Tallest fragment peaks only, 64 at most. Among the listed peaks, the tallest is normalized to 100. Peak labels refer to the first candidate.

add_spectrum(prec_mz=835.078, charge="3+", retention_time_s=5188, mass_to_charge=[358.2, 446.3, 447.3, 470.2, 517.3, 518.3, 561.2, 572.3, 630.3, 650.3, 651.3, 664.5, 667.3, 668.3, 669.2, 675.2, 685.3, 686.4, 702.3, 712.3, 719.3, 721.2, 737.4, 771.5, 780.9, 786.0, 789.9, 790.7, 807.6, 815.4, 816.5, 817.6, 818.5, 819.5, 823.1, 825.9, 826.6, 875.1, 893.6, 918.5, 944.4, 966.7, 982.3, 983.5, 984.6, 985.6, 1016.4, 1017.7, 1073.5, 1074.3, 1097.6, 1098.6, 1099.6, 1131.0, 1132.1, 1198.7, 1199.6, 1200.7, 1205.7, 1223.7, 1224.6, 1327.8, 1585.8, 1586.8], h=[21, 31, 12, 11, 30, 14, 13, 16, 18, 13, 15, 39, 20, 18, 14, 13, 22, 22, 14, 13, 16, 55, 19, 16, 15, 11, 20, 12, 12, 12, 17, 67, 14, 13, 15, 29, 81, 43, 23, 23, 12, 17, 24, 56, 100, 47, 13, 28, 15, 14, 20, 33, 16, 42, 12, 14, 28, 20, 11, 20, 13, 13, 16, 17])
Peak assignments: 358.2 = y3, 572.3 = y5, 719.3 = y6, 918.5 = y8, 780.9 = y14^2, 982.3 = y18^2, 1017.7 = y19^2, 470.2 = b4, 1585.8 = b15, 966.7 = b18^2, 1016.4 = b19^2, 1073.5 = b20^2, 702.3 = y6-17, 1131.0 = y21^2 or b21^2, 1586.8 = b15 13C
Top hit: ELNLADSSLSEEALIQAM[Oxidation]VDNPK
Chance of being right: 0.99
Modified residues: oxidation on M18 | Theoretical neutral mass: 2502.2159 Da | Share of listed intensity explained: 19% | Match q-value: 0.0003 | Protein: Uncharacterized protein YfgD (yfgD, P76569) | Protein positions: 70-92 | Organism: Escherichia coli | Precursor neutral mass: 2502.212 Da

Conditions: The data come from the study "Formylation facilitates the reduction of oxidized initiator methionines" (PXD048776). Sampled organism(s): Escherichia coli. Recorded for this sample: method: C18 nanoLC, Orbitrap Fusion Lumos, positive mode, DDA CID. Protein digestion was performed with trypsin. The fragments were produced by CID. Low-resolution MS/MS; allow 0.5 m/z on fragment masses.